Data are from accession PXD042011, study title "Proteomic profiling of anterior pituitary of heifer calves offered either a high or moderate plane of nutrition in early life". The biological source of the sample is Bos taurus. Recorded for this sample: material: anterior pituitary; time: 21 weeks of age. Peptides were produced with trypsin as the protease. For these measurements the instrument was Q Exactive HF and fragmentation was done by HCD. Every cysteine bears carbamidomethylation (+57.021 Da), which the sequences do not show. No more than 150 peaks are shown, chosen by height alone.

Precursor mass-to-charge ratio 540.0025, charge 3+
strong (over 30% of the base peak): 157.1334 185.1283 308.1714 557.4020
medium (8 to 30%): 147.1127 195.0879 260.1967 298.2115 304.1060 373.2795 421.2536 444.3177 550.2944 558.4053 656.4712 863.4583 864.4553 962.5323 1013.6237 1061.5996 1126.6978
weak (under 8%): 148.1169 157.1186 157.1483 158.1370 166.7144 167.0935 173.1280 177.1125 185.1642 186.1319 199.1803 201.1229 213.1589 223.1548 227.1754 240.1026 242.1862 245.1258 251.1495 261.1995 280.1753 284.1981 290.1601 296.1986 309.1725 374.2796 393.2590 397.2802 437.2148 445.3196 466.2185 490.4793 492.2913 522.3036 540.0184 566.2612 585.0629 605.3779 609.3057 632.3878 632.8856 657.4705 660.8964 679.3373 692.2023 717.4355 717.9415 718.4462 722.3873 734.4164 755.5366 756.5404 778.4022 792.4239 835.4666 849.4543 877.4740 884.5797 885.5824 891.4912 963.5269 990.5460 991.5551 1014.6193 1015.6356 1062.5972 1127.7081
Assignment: ALLGHLEEVVLALLK
Conf.: 99%
Mods: none
Molecular formula: C76H132N18O20
Calculated mass: 1616.9865 Da
Explained intensity: 82%
Neutral mass: 1616.986 Da
Peak annotations:
mz,ion
147.1127,y1
148.1169,y1 M+1
157.1334,a2
158.1370,a2 M+1
167.0935,int(GH-CO)
185.1283,b2
185.1642,int(VL-CO)
186.1319,b2 M+1
195.0879,int(GH)
199.1803,int(LL-CO)
213.1589,int(VL)
223.1548,int(HL-CO)
227.1754,int(LL)
242.1862,y2-H2O
251.1495,int(HL)
260.1967,y2
261.1995,y2 M+1
284.1981,int(LLG)
298.2115,b3
308.1714,int(LGH)
309.1725,int(LGH) M+1
373.2795,y3
374.2796,y3 M+1
397.2802,int(VLAL)
421.2536,int(LLGH)
437.2148,int(GHLE)
444.3177,y4
445.3196,y4 M+1
492.2913,b5
522.3036,b10-H2O++
557.4020,y5
558.4053,y5 M+1
605.3779,b6
632.3878,y11++
632.8856,y11++ M+1
656.4712,y6
657.4705,y6 M+1
660.8964,y12++
717.4355,y13++
717.9415,y13++ M+1
718.4462,y13++ M+2
734.4164,b7
755.5366,y7
756.5404,y7 M+1
835.4666,a8
863.4583,b8
864.4553,b8 M+1
884.5797,y8
885.5824,y8 M+1
962.5323,b9
1013.6237,y9
1014.6193,y9 M+1
1061.5996,b10
1062.5972,b10 M+1
1126.6978,y10
1127.7081,y10 M+1